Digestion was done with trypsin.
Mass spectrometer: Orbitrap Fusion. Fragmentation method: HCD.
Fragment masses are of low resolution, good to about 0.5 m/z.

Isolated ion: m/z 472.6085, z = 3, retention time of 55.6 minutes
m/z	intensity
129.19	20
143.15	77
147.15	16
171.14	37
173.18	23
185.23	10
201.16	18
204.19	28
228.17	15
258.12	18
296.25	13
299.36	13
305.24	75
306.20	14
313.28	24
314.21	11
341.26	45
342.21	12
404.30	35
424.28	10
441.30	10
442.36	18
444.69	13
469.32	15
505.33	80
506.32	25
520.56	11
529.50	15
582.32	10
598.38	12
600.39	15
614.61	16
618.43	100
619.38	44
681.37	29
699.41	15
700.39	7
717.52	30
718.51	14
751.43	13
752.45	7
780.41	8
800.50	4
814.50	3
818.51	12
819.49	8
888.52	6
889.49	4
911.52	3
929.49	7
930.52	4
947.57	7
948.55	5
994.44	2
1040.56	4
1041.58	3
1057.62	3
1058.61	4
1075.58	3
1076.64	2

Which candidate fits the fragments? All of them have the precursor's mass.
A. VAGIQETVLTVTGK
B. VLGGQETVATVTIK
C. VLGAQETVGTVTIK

Answer: A (VAGIQETVLTVTGK). Series b and y, matched ions: 17 for A, 1 for B and 10 for C.

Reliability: very high
Fragment assignments: y1-H2O (129.19), a2 (143.15), y1 (147.15), b2 (171.14), y2 (204.19), b3 (228.17), y3 (305.24), a4 (313.28), b4 (341.26), y4 (404.30), a5 (441.30), b5 (469.32), y5 (505.33), y5 isotope (506.32), y10-H2O++ (529.50), b6 (598.38), y6-H2O (600.39), y12-H2O++ (614.61), y6 (618.43), y6 isotope (619.38), b7-H2O (681.37), b7 (699.41), b7 isotope (700.39), y7 (717.52), y7 isotope (718.51), b8-H2O (780.41), y8-H2O (800.50), y8 (818.51), b9 (911.52), y9-H2O (929.49), y9 (947.57), y9 isotope (948.55), y10-H2O (1057.62), y10-NH3 (1058.61), y10 (1075.58), y10 isotope (1076.64)